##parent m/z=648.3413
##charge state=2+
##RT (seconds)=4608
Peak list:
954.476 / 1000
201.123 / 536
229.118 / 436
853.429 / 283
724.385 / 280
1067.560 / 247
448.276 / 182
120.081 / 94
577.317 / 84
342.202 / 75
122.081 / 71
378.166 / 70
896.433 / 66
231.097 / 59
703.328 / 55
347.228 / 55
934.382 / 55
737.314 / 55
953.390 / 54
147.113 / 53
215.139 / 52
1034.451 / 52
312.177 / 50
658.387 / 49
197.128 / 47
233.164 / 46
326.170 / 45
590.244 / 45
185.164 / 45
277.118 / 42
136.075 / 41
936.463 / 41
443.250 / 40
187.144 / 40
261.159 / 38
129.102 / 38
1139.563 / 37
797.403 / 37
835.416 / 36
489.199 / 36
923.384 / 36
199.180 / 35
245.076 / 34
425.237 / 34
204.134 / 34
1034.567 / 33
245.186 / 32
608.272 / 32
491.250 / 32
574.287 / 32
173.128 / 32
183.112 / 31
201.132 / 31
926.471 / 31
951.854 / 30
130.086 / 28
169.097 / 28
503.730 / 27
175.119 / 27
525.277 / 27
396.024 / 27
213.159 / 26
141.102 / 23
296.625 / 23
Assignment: DLITEFETLSK
Est. probability: 99%
Modified residues: none | Theoretical neutral mass: 1294.6656 Da | Intensity explained: 73% | Protein: Nuclease SbcCD subunit C (sbcC, Q99UD0) | Taxon: Staphylococcus aureus | Observed mass: 1294.668 Da | Stretches of unproven order: D1-L2, L9-S10
Peak assignments: Imm-F = 120.081 | y1-H2O = 129.102 | y1-NH3 = 130.086 | y1 = 147.113 | internal IT-CO = 187.144 | internal IT-H2O = 197.128 | a2 = 201.123 | internal IT = 215.139 | b2 = 229.118 | internal TE = 231.097 | internal EF = 277.118 | b3 = 342.202 | y3 = 347.228 | internal TEF = 378.166 | b4-H2O = 425.237 | b4 = 443.250 | y4 = 448.276 | internal ITEF = 491.250 | y9-H2O^2+ = 525.277 | y5 = 577.317 | y6 = 724.385 | y7-H2O = 835.416 | y7 = 853.429 | y8-H2O = 936.463 | y8 = 954.476 | y9 = 1067.560

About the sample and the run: Taxonomy: Staphylococcus aureus. Experimental condition: extract: insoluble protein fraction, trypsin digest. Digestion protease: trypsin. Measurements were performed with Q Exactive as the instrument.